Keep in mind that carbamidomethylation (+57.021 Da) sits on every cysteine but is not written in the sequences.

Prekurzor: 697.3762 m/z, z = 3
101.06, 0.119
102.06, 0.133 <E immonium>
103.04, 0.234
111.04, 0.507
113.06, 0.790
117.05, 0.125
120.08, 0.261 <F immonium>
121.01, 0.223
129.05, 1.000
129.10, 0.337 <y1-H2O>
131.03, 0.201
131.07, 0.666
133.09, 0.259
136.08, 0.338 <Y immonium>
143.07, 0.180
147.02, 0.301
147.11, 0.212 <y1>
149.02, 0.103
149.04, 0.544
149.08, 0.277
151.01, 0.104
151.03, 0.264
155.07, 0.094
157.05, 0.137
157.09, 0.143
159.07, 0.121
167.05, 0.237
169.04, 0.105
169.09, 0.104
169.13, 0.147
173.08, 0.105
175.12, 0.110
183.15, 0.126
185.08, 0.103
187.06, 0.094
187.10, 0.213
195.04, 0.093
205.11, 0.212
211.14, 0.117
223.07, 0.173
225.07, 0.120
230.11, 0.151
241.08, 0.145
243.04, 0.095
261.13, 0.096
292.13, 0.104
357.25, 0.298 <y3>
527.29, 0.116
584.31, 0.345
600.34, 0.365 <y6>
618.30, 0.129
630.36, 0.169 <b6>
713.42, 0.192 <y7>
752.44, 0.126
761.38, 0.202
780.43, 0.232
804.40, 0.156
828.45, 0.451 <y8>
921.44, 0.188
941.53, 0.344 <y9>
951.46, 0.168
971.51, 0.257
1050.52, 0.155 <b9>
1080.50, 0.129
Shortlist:
1) GSKPFIYQEVIDLGGEPIK [0.90]
Modifications: none | Chemical formula: C97H152N22O29 | Calculated mass: 2089.1096 Da | Observed mass: 2089.107 Da | Order not fixed by the main ion series: G1-I6, Y7-E9, G14-E16, P17-I18

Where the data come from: The sample was prepared from Homo sapiens. Sample details: material: high density lipoprotein (HDL) particles; clinical group: chronic heart failure, NYHA class IIIb; fraction: SCX salt step 100 mM; method: 2D SCX/RP LC-MS/MS, Q Exactive. Fragmentation | HCD.